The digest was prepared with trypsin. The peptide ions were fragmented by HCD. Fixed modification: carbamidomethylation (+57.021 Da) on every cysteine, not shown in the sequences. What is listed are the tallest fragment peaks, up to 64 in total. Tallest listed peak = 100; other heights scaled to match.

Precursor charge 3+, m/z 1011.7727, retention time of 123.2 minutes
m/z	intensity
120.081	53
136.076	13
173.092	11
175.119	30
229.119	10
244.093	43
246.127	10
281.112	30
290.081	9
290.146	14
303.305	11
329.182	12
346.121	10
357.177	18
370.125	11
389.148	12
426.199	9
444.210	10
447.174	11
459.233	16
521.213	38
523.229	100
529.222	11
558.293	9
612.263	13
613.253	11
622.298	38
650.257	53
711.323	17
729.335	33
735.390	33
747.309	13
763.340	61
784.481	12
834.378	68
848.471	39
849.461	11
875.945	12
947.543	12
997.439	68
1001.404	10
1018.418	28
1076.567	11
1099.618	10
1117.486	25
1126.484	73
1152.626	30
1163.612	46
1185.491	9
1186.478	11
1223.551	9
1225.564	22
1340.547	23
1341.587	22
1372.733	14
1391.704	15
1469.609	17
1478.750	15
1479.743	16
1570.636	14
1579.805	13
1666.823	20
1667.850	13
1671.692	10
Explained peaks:
175.119 → y1 +R
290.146 → y2 +D
521.213 → y4 +CA
650.257 → y5 +E
763.340 → y6 +I
834.378 → y7 +A
997.439 → y8 +Y
1126.484 → y9 +E
1225.564 → y10 +V
1469.609 → y12 +ED
1671.692 → y14 +TT
529.222 → b5
729.335 → b7 +TV
1018.418 → b9 +CE
1117.486 → b10 +V
612.263 → b6-H2O
613.253 → b6-NH3
711.323 → b7-H2O
1001.404 → b9-NH3
173.092 → internal AT
229.119 → internal EV
244.093 → internal EN
290.081 → internal CE
389.148 → internal VCE
444.210 → internal ENTV
447.174 → internal TTED
136.076 → imm(Y)
Proposed sequence: PSTENTVCEVSSATTEDVEYAIECADR 99%
Formula: C122H193N33O53S2; Calculated mass: 3032.2863 Da; Precursor error: +3.3 ppm; Share of listed intensity explained: 49%; Bond coverage: 15 of 26; Specificity: one end was not made by the enzyme; Stretches of unproven order: P1-N5, T6-V7, C8-E9, S11-A13, E16-D17, C24-A25